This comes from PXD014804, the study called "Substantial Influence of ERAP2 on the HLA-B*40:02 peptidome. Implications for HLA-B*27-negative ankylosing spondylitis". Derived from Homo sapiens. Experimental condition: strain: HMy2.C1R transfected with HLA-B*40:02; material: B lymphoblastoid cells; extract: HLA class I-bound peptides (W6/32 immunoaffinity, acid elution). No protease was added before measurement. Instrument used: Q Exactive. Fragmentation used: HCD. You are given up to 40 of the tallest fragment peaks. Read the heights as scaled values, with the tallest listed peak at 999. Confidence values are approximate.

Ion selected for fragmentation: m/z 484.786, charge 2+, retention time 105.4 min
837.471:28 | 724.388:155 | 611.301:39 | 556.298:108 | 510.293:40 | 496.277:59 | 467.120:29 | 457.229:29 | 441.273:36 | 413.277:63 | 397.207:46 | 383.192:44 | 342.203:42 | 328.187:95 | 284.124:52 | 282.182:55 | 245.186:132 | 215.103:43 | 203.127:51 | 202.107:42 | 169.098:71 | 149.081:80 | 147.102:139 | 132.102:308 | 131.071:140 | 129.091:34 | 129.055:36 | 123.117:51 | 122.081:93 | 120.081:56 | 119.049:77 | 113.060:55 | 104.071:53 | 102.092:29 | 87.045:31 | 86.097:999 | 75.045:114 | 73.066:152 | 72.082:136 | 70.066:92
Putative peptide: VDILDPALL
ID confidence: 99%
Modified residues: none; Chemical formula: C45H77N9O14; Intensity explained: 64%; Cleavages seen: 6 of 8; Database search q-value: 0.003; Organism: Homo sapiens; Precursor neutral mass: 967.557 Da
What each peak is: 132.10 y1; 245.19 y2; 413.28 y4; 215.10 b2; 328.19 b3; 441.27 b4; 556.30 b5; 724.39 b7; 837.47 b8; 510.29 y5-18; 169.10 internal PA; 282.18 internal PAL; 284.12 internal DPA; 342.20 internal DIL; 397.21 internal LDPA; 457.23 internal DILD; 70.07 Imm-P; 72.08 Imm-V; 86.10 Imm-L/I